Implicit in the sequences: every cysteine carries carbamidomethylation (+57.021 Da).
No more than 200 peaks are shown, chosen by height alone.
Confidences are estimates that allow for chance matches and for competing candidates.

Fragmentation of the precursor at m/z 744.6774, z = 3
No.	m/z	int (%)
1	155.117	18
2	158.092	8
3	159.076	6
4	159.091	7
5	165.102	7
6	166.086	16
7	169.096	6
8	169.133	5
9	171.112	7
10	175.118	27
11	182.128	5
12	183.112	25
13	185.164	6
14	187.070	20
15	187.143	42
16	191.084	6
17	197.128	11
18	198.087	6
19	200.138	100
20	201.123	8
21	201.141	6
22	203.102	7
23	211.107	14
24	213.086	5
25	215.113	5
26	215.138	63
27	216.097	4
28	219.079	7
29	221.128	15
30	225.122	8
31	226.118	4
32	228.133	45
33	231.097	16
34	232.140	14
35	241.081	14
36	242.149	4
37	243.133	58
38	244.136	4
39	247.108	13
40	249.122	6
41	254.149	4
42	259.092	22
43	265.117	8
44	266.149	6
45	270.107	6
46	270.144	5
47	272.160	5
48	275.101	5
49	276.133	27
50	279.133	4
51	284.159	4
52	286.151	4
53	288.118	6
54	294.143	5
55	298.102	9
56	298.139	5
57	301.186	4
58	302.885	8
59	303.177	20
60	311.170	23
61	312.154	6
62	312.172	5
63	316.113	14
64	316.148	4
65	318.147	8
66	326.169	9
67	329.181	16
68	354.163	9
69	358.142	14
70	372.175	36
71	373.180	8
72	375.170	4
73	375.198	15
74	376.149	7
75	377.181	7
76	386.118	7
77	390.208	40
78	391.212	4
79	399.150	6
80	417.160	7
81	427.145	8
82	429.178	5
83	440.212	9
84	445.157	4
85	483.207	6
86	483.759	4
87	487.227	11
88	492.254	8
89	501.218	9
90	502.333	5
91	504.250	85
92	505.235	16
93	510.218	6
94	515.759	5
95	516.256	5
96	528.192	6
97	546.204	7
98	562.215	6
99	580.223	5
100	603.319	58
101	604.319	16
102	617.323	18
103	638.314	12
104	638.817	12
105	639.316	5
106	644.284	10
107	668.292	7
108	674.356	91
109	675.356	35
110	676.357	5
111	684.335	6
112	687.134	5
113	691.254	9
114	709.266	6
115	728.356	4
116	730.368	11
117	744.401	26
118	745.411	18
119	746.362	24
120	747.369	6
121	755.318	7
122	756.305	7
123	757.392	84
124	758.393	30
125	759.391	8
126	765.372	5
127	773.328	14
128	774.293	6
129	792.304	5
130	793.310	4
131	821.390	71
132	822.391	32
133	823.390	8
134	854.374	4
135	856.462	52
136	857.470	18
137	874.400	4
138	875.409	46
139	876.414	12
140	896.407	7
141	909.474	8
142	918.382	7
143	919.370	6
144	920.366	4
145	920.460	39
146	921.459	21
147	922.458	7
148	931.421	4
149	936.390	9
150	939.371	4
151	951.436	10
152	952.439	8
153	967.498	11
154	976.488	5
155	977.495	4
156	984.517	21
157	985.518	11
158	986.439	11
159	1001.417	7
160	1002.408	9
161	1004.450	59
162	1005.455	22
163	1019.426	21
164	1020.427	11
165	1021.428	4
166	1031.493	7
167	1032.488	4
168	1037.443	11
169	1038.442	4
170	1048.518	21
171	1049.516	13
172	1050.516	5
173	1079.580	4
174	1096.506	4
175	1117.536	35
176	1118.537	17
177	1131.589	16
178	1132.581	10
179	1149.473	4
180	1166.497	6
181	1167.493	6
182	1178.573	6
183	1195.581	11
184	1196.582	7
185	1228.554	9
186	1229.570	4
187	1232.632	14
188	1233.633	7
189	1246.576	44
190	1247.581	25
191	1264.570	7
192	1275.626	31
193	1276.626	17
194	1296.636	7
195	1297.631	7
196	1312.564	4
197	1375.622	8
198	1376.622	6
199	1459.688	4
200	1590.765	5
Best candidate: NLTEGEEYTFQVM[+15.9949]AVNSAGR
Est. probability: 99%
Close rivals: nothing close
Mods: oxidation on M13
Theoretical neutral mass: 2231.0165 Da
Intensity explained: 61%
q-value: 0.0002
Source protein: Titin (Ttn, A2ASS6)
Location: 22815-22834
Protein's organism: Mus musculus
Measured neutral mass: 2231.010 Da
Residues the ladder does not order: N1-L2, E4-E6
Matched peaks:
- 175.118: y1
- 232.140: y2
- 303.177: y3
- 390.208: y4
- 504.250: y5
- 603.319: y6
- 674.356: y7
- 821.390: y8
- 920.460: y9
- 1048.518: y10
- 1195.581: y11
- 1296.636: y12
- 1459.688: y13
- 228.133: b2
- 329.181: b3
- 644.284: b6
- 773.328: b7
- 936.390: b8
- 1037.443: b9
- 1312.564: b11
- 158.092: y1-NH3
- 215.113: y2-NH3
- 286.151: y3-NH3
- 487.227: y5-NH3
- 757.392: y8-CH4SO
- 856.462: y9-CH4SO
- 984.517: y10-CH4SO
- 1031.493: y10-NH3
- 515.759: y10-H2O 2+
- 1131.589: y11-CH4SO
- 1232.632: y12-CH4SO
- 211.107: b2-NH3
- 311.170: b3-H2O
- 312.154: b3-NH3
- 440.212: b4-H2O
- 755.318: b7-H2O
- 756.305: b7-NH3
- 918.382: b8-H2O
- 919.370: b8-NH3
- 1019.426: b9-H2O
- 1166.497: b10-H2O
- 200.138: a2
- 301.186: a3
- 159.076: int SA
- 171.112: int AV
- 187.070: int EG
- 187.143: int LT-CO
- 191.084: int M[+15.9949]A-CO
- 197.128: int LT-H2O
- 198.087: int SAG-H2O
- 203.102: int TE-CO
- 213.086: int TE-H2O
- 215.138: int LT
- 216.097: int SAG
- 219.079: int M[+15.9949]A
- 221.128: int TF-CO
- 231.097: int TE
- 241.081: int EE-H2O
- 247.108: int VM[+15.9949]
- 249.122: int TF
- 259.092: int EE
- 265.117: int YT
- 270.107: int TEG-H2O
- 276.133: int FQ
- 288.118: int TEG
- 298.102: int EGE-H2O
- 316.113: int EGE
- 318.147: int VM[+15.9949]A
- 375.170: int QVM[+15.9949]
- 377.181: int TFQ
- 417.160: int TEGE
- 445.157: int EGEE
- 201.141: a2 M+1
- 312.172: b3-H2O M+1
- 391.212: y4 M+1
- 516.256: y10-H2O 2+ M+1
- 604.319: y6 M+1
- 675.356: y7 M+1
- 676.357: y7 M+2
- 758.393: y8-CH4SO M+1
- 759.391: y8-CH4SO M+2
- 822.391: y8 M+1
- 823.390: y8 M+2
- 857.470: y9-CH4SO M+1
- 920.366: b8-NH3 M+1
- 921.459: y9 M+1
- 922.458: y9 M+2
- 985.518: y10-CH4SO M+1
- 1020.427: b9-H2O M+1
- 1021.428: b9-H2O M+2
- 1032.488: y10-NH3 M+1
- 1038.442: b9 M+1
- 1049.516: y10 M+1
- 1050.516: y10 M+2
- 1167.493: b10-H2O M+1
- 1196.582: y11 M+1
- 1233.633: y12-CH4SO M+1
- 1297.631: y12 M+1
Probable second peptide in the scan: IEELEEEIEAER (2+), giving b2 243.133, b3 372.175, y3 375.198, y5 617.323, y6 746.362, y7 875.409, y8 1004.450, y9 1117.536, y10 1246.576, y11 1375.622

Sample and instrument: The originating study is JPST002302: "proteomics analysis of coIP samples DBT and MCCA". The sample material stems from Mus musculus. Digestion of the proteins employed trypsin. Acquisition: HCD on Q Exactive.